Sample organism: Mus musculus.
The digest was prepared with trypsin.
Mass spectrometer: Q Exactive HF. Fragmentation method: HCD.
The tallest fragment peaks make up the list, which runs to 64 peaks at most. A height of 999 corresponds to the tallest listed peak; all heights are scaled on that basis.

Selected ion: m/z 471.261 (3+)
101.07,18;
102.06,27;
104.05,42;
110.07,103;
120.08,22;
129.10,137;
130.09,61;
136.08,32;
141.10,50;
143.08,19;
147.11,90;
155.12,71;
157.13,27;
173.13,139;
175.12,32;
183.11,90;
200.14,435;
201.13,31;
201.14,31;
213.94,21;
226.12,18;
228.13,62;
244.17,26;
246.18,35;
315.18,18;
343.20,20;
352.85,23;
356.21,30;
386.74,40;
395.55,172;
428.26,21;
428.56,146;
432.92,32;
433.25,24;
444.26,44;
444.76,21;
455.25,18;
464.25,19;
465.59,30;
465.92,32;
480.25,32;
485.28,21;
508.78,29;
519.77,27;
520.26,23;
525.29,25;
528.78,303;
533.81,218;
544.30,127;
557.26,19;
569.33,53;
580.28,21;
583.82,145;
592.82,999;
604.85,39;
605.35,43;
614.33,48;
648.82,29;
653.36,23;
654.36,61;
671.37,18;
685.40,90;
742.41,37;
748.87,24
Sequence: NLPAEDRALREK
Estimated confidence: confident
Modified residues: none
Backbone bonds with an ion: 7 of 11
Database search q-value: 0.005
Protein match: PALM2-AKAP2 fusion protein (Pakap, O54931)
Species: Mus musculus
Fragment matches: {"imm. E": 102.06, "y1-H2O": 129.10, "y1-NH3": 130.09, "y1": 147.11, "a2": 200.14, "b2": 228.13, "y6++": 386.74, "y10+++": 395.55, "y11+++": 433.25, "y7++": 444.26, "precursor-NH3+++": 465.59, "y8++": 508.78, "y9++": 544.30, "y10-H2O++": 583.82, "y10++": 592.82}